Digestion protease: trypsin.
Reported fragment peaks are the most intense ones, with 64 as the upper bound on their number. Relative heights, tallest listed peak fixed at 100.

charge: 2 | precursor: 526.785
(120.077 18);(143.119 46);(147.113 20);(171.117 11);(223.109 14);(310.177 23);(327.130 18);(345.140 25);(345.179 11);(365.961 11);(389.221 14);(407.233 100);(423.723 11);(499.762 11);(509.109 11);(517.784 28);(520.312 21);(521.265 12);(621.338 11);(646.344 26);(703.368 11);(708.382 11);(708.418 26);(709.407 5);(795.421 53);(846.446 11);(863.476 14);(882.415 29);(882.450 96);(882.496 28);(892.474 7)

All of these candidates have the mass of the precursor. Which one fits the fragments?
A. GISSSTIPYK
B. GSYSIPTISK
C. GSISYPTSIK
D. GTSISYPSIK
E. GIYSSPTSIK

Best fit: A
Matching the b and y ions to the spectrum gives 9 for A, 1 for B, 4 for C, 1 for D and 2 for E.

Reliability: 0.99
Ions assigned: 143.119 [a2]; 147.113 [y1]; 310.177 [y2]; 345.179 [b4]; 389.221 [y3-H2O]; 407.233 [y3]; 517.784 [parent-H2O++]; 520.312 [y4]; 646.344 [b7]; 708.382 [y6]; 795.421 [y7]; 882.450 [y8]